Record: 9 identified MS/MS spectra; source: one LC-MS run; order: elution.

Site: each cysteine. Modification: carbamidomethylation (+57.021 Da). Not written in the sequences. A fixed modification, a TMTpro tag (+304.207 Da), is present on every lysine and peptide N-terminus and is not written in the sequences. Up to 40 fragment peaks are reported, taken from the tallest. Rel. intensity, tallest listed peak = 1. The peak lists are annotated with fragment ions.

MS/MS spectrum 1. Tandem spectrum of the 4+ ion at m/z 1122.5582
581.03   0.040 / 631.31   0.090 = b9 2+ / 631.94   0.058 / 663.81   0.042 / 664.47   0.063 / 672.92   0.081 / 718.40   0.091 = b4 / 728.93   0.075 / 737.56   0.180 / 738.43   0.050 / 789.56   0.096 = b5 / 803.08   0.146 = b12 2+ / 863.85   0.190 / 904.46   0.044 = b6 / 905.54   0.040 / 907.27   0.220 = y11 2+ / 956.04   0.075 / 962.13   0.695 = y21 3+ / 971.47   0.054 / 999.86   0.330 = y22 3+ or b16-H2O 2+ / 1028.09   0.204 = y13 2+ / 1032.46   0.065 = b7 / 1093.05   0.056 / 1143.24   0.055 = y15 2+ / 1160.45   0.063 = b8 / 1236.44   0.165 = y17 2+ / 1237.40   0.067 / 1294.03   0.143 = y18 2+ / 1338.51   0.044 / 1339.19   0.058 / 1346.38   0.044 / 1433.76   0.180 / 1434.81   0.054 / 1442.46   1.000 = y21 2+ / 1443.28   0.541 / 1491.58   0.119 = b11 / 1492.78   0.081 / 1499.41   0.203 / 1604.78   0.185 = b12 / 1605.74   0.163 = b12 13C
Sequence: QADVADQQTTELPAEN(+0.98)GETENQSPASEEEKEAK
Confidence in the match: probable
Next best: QADVADQQTTELPAENGETEN(+0.98)QSPASEEEKEAK, outside chance
Localization is not certain.
Molecular formula: C168[13C]21H303N43[15N]6O75
Matched intensity: 63%
Backbone bonds with an ion: 13 of 32
Measured neutral mass: 4486.204 Da

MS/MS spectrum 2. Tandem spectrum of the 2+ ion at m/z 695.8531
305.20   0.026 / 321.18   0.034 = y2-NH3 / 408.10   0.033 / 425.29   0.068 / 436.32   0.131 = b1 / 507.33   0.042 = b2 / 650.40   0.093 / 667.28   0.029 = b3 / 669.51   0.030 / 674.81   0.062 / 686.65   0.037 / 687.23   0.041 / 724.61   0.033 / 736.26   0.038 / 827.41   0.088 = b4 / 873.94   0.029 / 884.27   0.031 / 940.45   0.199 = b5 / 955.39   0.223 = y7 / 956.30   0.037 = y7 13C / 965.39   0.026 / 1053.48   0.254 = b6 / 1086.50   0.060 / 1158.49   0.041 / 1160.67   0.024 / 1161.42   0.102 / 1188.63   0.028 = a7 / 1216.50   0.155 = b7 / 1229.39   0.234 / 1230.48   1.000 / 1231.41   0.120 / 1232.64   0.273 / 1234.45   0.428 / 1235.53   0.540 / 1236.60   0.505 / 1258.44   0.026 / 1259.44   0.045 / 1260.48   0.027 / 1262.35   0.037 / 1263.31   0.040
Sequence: MACCLLYR
Confidence in the match: secure
Molecular formula: C53[13C]7H100N14[15N]2O15S3
Matched intensity: 23%
Backbone bonds with an ion: 7 of 7
Measured neutral mass: 1389.692 Da
Cleavage: one end was not made by the enzyme

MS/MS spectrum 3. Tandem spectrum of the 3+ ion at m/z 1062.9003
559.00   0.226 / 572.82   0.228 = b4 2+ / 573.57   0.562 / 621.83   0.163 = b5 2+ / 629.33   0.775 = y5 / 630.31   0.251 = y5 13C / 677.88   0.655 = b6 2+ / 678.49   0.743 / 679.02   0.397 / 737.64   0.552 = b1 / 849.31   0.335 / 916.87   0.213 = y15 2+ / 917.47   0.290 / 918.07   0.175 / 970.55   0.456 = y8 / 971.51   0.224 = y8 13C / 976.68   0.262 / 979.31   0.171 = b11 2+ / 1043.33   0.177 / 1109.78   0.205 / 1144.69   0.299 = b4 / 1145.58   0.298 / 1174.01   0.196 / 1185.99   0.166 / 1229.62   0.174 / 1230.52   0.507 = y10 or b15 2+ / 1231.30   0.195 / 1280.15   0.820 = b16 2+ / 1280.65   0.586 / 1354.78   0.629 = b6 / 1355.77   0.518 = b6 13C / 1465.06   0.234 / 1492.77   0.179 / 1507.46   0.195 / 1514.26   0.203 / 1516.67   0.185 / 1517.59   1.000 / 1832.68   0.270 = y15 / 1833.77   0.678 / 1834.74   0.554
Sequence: KPYFPIPEDCTFIQNVPLEDR
Confidence in the match: probable
Molecular formula: C134[13C]14H226N30[15N]4O41S
Matched intensity: 45%
Backbone bonds with an ion: 7 of 20
Measured neutral mass: 3185.679 Da
Cleavage: one end was not made by the enzyme

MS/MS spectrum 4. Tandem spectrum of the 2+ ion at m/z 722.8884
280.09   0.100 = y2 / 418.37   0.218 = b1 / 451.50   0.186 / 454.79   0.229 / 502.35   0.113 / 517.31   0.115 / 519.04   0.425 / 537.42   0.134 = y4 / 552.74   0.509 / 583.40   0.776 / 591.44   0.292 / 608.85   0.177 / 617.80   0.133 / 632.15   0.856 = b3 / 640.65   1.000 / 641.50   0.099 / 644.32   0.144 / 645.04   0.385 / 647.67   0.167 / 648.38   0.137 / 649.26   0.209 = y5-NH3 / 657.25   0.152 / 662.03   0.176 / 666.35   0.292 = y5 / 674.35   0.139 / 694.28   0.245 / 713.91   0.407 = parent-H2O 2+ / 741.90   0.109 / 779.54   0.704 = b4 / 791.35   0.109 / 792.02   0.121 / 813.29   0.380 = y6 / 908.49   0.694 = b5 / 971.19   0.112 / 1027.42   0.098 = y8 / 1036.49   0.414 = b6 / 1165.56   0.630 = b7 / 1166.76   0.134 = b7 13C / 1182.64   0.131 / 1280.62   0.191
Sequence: LTIFEQENF
Confidence in the match: secure
Molecular formula: C61[13C]7H102N12[15N]2O20
Matched intensity: 45%
Backbone bonds with an ion: 6 of 8
Measured neutral mass: 1443.762 Da
Cleavage: one end was not made by the enzyme

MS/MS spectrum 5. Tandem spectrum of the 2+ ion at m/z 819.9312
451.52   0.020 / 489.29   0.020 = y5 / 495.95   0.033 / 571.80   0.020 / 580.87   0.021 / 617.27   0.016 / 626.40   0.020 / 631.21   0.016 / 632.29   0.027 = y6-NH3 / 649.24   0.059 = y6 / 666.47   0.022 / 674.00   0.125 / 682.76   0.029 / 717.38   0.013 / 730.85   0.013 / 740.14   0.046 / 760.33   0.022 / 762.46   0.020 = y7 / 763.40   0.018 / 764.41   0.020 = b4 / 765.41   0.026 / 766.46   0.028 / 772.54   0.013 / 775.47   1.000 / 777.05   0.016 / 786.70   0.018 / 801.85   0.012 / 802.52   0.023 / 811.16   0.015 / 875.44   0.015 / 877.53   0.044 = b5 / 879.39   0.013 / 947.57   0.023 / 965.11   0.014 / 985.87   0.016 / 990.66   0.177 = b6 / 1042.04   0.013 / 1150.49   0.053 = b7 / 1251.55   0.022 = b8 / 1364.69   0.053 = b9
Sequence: CLGELICTLNAA
Confidence in the match: secure
Molecular formula: C63[13C]7H120N16[15N]2O22S2
Matched intensity: 23%
Backbone bonds with an ion: 6 of 11
Measured neutral mass: 1637.848 Da
Cleavage: one end was not made by the enzyme

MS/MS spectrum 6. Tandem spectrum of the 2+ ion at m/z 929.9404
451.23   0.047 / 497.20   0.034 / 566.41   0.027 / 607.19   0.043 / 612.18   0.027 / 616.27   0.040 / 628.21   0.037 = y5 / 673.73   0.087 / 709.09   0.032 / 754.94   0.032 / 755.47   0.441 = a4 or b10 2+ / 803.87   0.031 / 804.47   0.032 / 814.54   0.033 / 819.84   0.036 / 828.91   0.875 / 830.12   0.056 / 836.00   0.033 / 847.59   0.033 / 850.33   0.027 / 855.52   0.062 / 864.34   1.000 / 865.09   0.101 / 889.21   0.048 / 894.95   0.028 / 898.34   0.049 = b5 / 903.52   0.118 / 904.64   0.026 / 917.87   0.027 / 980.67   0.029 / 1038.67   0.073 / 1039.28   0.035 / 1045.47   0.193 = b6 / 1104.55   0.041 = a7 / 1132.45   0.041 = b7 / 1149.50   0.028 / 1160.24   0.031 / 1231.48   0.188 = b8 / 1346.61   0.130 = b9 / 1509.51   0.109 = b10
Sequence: GEEYDFSVDYFAL
Confidence in the match: probable
Molecular formula: C81[13C]7H120N14[15N]2O28
Matched intensity: 28%
Backbone bonds with an ion: 6 of 12
Measured neutral mass: 1857.866 Da
Cleavage: one end was not made by the enzyme

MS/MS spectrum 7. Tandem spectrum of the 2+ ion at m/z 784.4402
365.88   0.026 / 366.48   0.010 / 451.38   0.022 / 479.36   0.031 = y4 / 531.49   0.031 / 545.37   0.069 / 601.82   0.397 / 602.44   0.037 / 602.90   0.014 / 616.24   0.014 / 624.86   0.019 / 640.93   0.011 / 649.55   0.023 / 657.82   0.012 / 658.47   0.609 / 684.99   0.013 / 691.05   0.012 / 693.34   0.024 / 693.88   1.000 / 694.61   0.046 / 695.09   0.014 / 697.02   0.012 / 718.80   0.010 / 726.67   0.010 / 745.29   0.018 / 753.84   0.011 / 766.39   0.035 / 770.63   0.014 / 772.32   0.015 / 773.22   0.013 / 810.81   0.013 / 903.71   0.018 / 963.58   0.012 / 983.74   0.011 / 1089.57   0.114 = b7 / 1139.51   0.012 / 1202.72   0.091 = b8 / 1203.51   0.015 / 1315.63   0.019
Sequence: VLVDDGWILAY
Confidence in the match: probable
Molecular formula: C69[13C]7H115N13[15N]2O20
Matched intensity: 8%
Backbone bonds with an ion: 2 of 10
Measured neutral mass: 1566.866 Da
Cleavage: one end was not made by the enzyme

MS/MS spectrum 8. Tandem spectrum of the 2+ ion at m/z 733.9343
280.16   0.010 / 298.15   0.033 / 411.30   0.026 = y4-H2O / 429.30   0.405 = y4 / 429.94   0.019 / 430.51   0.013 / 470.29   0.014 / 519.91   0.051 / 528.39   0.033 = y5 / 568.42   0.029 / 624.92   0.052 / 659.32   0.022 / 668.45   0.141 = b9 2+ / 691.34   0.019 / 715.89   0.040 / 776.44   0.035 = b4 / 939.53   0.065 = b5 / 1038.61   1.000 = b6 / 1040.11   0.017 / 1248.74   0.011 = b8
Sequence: ATLWYVPLSL
Confidence in the match: probable
Molecular formula: C66[13C]7H112N12[15N]2O17
Matched intensity: 84%
Backbone bonds with an ion: 5 of 9
Measured neutral mass: 1465.854 Da
Cleavage: one end was not made by the enzyme

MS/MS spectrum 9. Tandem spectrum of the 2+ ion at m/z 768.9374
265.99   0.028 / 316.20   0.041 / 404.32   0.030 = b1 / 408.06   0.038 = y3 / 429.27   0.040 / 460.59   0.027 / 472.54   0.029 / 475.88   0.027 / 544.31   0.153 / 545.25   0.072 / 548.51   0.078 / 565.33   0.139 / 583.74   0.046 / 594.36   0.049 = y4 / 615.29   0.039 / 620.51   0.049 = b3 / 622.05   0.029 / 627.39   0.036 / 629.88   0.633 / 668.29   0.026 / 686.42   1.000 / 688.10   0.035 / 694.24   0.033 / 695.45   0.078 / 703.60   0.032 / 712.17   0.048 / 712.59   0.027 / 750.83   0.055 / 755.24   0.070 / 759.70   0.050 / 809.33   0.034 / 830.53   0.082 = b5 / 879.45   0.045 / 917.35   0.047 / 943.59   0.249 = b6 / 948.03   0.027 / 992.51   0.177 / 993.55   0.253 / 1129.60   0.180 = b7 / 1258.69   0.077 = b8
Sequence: VSEPLLWELF
Confidence in the match: secure
Molecular formula: C69[13C]7H114N12[15N]2O19
Matched intensity: 18%
Backbone bonds with an ion: 6 of 9
Measured neutral mass: 1535.860 Da
Cleavage: one end was not made by the enzyme

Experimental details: The sample derives from Mus musculus. The protease used was trypsin. Spectra from Orbitrap Eclipse, fragmentation method CID. The fragment scans are low resolution (about ±0.5 m/z).